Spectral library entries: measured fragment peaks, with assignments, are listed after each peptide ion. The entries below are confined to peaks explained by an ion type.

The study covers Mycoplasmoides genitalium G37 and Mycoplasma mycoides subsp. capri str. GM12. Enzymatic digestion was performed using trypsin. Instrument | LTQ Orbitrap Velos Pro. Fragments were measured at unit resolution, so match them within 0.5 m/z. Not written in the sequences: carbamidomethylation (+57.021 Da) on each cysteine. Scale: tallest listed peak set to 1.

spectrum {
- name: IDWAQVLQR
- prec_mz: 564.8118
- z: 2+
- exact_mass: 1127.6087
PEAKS
303.17 <0.21> y2
416.34 <0.32> y3
486.26 <0.15> b4
515.43 <0.31> y4
614.43 <0.17> b5
643.51 <0.48> y5
713.51 <0.19> b6
714.51 <0.44> y6
826.60 <0.25> b7
883.68 <0.18> y7-NH3
900.68 <1.00> y7
954.60 <0.17> b8
}
ID confidence: near certain, 99%